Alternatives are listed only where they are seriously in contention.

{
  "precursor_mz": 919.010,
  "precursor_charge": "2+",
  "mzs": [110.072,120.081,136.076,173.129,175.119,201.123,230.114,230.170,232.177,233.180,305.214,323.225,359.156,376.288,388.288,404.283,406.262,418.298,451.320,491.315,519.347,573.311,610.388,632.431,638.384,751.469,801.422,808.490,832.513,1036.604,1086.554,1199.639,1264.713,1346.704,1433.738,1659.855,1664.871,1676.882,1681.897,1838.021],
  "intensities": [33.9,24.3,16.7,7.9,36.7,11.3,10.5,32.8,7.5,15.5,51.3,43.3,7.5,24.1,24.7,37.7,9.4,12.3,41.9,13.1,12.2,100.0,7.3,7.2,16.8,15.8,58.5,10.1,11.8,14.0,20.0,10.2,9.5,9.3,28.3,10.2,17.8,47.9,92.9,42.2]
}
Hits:
#1 [+304.2071]-VSFLGLDLDAQQAR (firm)
Modifications: a TMTpro tag on the N-terminus; Elemental formula: C75[13C]7H134N20[15N]2O25; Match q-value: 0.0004; Protein: Angiotensin-converting enzyme (ACE, P12821); Measured neutral mass: 1836.005 Da; Order taken from the database: L6-D7, L8-D9, A10-A13
Fragment assignments:
ion	m/z
imm. F	120.08
y1	175.12
whole tag	305.21
a1	376.29
b1	404.28
b2	491.32
y5	573.31
a3	610.39
b3	638.38
b4	751.47
y7	801.42
b5	808.49
b7	1036.60
y10	1086.55
y11	1199.64
b9	1264.71
y12	1346.70
y13	1433.74

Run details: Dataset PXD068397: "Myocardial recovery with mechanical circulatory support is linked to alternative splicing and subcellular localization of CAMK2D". Biological source: Homo sapiens. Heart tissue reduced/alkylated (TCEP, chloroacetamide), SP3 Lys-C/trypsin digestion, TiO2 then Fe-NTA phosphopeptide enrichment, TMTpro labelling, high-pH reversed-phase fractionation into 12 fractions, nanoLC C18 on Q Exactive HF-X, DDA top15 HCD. Protein cleavage by trypsin. Acquired on Q Exactive HF-X. Processing: isotope clusters collapsed and converted to charge 1; other peaks left as measured.